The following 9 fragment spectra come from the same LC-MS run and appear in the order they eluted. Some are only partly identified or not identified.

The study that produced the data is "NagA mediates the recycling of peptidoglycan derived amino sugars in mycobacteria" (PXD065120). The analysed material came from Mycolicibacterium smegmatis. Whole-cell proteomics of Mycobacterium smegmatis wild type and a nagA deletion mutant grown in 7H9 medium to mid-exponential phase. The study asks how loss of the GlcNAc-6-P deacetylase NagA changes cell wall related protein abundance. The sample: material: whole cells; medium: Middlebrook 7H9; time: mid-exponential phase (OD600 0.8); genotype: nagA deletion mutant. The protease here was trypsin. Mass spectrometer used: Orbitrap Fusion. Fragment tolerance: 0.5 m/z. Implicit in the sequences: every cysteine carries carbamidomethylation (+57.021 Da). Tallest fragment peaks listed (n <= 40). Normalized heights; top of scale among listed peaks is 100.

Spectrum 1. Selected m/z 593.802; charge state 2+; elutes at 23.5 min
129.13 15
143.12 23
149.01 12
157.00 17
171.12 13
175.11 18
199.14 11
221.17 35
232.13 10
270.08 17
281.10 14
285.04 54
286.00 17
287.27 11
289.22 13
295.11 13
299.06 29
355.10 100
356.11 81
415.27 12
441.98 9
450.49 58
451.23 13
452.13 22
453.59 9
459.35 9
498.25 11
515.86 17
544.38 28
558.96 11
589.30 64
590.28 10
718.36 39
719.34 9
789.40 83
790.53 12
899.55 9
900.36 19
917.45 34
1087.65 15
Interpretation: VGLQAEHYNR (confidence 0.99)
Calculated monoisotopic mass: 1185.5891 Da; Matched intensity: 44%; Species: Mycolicibacterium smegmatis; Residues the ladder does not order: none
What each peak is:
mz,ion
129.13,a2
175.11,y1
270.08,b3
289.22,y2
451.23,b5-H2O
452.13,y3
459.35,y7(2+)
515.86,y8(2+)
544.38,y9(2+)
589.30,y4
590.28,y4 iso1
718.36,y5
719.34,y5 iso1
789.40,y6
790.53,y6 iso1
900.36,y7-NH3
917.45,y7
1087.65,y9

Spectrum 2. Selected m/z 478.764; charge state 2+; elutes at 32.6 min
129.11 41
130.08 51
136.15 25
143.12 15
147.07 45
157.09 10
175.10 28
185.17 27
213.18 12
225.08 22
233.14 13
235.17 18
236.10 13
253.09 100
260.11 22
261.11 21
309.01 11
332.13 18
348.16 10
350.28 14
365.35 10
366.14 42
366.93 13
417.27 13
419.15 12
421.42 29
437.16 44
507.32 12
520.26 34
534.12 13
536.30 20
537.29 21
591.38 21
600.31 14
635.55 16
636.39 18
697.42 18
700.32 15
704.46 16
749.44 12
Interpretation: DHLAPYLK (confidence 0.99)
Calculated monoisotopic mass: 955.5127 Da; Matched intensity: 60%; Species: Mycolicibacterium smegmatis; Residues the ladder does not order: none
What each peak is:
mz,ion
129.11,y1-H2O
130.08,y1-NH3
136.15,imm(Y)
147.07,y1
225.08,a2
253.09,b2
260.11,y2
348.16,b3-H2O
366.14,b3
419.15,b4-H2O
421.42,y7(2+)
437.16,b4
520.26,y4
534.12,b5
591.38,y5
697.42,b6
704.46,y6

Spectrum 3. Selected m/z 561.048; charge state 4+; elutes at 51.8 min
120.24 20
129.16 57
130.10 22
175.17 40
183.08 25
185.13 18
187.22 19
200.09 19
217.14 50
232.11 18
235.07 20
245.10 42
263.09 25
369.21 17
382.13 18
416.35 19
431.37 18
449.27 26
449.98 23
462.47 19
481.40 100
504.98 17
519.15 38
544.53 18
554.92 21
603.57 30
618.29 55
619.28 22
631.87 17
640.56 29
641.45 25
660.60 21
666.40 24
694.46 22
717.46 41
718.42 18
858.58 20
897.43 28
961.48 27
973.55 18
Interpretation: AQHEDLKTLPFPM[Oxidation]VSDLKR (confidence 0.99)
Calculated monoisotopic mass: 2240.1623 Da; Matched intensity: 53%; Species: Mycolicibacterium smegmatis; Residues the ladder does not order: A1-Q2, H3-L6, K7-T8, P12-M13, S15-D16, L17-K18
What each peak is:
mz,ion
120.24,imm(F)
175.17,y1
183.08,b2-NH3
200.09,b2
416.35,y3
449.27,b4-NH3
462.47,b8(2+)
481.40,y8(2+)
519.15,b9(2+)
554.92,y9(2+)
603.57,y10(2+)
618.29,y5
619.28,y5 iso1
631.87,b11-H2O(2+)
666.40,a6
694.46,b6
717.46,y6
718.42,y6 iso1
961.48,y8

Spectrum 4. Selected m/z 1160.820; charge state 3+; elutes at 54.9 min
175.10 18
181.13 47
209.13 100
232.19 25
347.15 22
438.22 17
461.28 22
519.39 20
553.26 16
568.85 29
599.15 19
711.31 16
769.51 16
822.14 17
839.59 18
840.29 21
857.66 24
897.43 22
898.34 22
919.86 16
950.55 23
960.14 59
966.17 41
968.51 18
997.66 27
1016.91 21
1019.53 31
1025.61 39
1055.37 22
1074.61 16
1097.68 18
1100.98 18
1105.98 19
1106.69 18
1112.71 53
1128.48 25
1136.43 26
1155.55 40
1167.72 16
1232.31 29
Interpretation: HAGGDDSAEGASVIDFAQHDSQHEGGDGELTENAG (confidence 0.90)
Calculated monoisotopic mass: 3479.4370 Da; Matched intensity: 43%; Species: Mycolicibacterium smegmatis; Residues the ladder does not order: H1-A2, G3-D5, S7-A8, V13-E24, G25-E29, T31-G35
What each peak is:
mz,ion
181.13,a2
209.13,b2
438.22,b5
553.26,b6
711.31,b8
840.29,b9
897.43,b10
960.14,b29(3+)
968.51,b11
997.66,b30(3+)
1019.53,y11
1025.61,b21-H2O(2+)
1055.37,b12
1136.43,b13-H2O

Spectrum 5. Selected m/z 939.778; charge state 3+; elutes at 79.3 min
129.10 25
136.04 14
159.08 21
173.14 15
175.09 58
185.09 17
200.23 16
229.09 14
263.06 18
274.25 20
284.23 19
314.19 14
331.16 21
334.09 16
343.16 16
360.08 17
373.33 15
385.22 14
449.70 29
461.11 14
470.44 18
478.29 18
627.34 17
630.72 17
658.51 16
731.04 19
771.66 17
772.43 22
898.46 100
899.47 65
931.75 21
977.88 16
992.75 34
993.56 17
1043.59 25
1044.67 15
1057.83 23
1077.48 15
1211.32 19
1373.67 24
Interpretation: FWGDENRPAWAETM[Oxidation]VIPGHEFVGR (confidence 0.90)
Calculated monoisotopic mass: 2816.3129 Da; Matched intensity: 39%; Species: Mycolicibacterium smegmatis; Residues the ladder does not order: F1-W2, G3-W10, A11-I16, P17-E20, V22-G23
What each peak is:
mz,ion
159.08,imm(W)
175.09,y1
314.19,y3-NH3
331.16,y3
334.09,b2
449.70,y8(2+)
478.29,y4
630.72,b10(2+)
898.46,y8
899.47,y8 iso1

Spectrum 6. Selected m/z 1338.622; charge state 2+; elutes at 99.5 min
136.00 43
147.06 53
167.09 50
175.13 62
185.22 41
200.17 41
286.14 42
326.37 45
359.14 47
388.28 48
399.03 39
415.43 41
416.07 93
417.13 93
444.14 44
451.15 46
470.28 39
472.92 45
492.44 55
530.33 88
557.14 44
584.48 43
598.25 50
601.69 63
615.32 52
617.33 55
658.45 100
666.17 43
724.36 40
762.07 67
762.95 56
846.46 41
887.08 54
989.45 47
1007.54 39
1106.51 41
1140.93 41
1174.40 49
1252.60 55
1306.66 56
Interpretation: SGGYGGPGFGGLVYTDDLSSMGAINQR (confidence 0.90)
Calculated monoisotopic mass: 2675.2286 Da; Matched intensity: 25%; Species: Mycolicibacterium smegmatis; Residues the ladder does not order: S1-L12, Y14-T15, D16-M21, G22-A23, I24-Q26
What each peak is:
mz,ion
136.00,imm(Y)
175.13,y1
530.33,y4
615.32,b8-H2O
658.45,y6
989.45,b12-H2O
1007.54,b12
1106.51,b13
1306.66,y12

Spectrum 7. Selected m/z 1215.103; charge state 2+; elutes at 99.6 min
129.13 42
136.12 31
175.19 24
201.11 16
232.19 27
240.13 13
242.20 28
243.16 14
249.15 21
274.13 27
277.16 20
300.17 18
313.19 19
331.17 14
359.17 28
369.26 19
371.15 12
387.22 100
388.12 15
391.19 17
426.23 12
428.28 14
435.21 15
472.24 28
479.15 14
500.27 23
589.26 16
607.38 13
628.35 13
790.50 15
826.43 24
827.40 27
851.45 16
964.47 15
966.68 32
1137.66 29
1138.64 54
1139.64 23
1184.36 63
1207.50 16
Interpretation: YLNSEVELGGTEPTIGFNYLGR (confidence 0.90)
Calculated monoisotopic mass: 2428.1911 Da; Matched intensity: 20%; Residues the ladder does not order: Y1-L2, S4-E5, V6-E12, P13-I15, G16-L20
What each peak is:
mz,ion
175.19,y1
232.19,y2
249.15,a2
277.16,b2
391.19,b3
589.26,b5-H2O
607.38,b5
826.43,y7
1137.66,y10

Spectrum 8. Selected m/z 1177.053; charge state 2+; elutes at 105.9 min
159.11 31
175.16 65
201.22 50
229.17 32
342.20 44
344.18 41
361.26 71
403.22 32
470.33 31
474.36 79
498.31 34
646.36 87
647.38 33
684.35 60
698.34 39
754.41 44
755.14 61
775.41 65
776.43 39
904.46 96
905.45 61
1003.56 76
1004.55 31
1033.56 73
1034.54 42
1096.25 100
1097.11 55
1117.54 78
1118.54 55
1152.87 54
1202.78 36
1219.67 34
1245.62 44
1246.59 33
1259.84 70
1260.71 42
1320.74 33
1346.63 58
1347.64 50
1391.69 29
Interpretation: TDDDTWDIATSVGSTAVMVAAAR (confidence 0.60)
What each peak is:
mz,ion
159.11,imm(W)
175.16,y1
1033.56,y11
1034.54,y11 iso1
1219.67,y13
1320.74,y14
1391.69,y15

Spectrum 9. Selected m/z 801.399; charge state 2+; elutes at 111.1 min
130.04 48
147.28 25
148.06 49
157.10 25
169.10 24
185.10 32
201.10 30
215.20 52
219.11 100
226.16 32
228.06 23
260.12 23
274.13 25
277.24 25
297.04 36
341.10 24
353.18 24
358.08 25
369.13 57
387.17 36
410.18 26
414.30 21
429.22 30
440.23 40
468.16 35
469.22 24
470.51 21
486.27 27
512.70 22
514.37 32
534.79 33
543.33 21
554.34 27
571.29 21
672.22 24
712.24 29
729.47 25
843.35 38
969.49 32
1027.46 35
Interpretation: EAADVIDELAAATIAE (confidence 0.90)
Calculated monoisotopic mass: 1600.7832 Da; Matched intensity: 37%; Species: Mycolicibacterium smegmatis; Residues the ladder does not order: E1-A2, A3-D4, I6-E8, L9-A10, A11-I14
What each peak is:
mz,ion
130.04,y1-H2O
148.06,y1
201.10,b2
219.11,y2
369.13,b4-H2O
387.17,b4
468.16,b5-H2O
486.27,b5
571.29,a6
843.35,b8
1027.46,b10